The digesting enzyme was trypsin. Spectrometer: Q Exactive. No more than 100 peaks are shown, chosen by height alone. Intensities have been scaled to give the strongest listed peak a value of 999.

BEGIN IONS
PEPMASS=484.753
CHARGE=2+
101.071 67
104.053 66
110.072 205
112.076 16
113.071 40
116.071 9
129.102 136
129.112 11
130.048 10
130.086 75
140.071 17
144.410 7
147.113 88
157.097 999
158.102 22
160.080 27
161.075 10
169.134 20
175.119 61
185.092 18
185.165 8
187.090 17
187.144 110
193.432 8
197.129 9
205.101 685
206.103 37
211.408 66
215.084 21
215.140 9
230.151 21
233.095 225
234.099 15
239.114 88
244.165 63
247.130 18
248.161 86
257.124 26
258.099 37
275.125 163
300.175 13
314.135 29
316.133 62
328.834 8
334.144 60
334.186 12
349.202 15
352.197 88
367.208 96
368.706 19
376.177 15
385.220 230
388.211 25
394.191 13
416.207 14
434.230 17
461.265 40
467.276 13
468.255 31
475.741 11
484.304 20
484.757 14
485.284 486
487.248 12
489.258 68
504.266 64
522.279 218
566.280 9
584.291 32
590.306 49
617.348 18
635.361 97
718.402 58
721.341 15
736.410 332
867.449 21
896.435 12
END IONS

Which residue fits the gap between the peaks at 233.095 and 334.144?
It works out to 101.049, which fits threonine (T) (residue mass 101.048).

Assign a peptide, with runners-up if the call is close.
#1 TMTIHHTK (secure)

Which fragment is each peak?
104.05 imm(M), 110.07 imm(H), 129.10 y1-H2O, 130.09 y1-NH3, 147.11 y1, 187.14 internal TI-CO, 197.13 internal TI-H2O, 205.10 a2, 206.10 a2 iso1, 215.08 b2-H2O, 215.14 internal TI, 230.15 y2-H2O, 233.10 b2, 234.10 b2 iso1, 239.11 internal HT, 247.13 internal HH-CO, 248.16 y2, 275.13 internal HH, 316.13 b3-H2O, 334.14 b3, 334.19 internal TIH-H2O, 352.20 internal TIH, 367.21 y3-H2O, 368.71 y6++, 385.22 y3, 388.21 internal IHH, 434.23 y7++, 484.76 parent++, 489.26 internal TIHH, 504.27 y4-H2O, 522.28 y4, 566.28 b5-H2O, 584.29 b5, 617.35 y5-H2O, 635.36 y5, 718.40 y6-H2O, 721.34 b6, 736.41 y6, 867.45 y7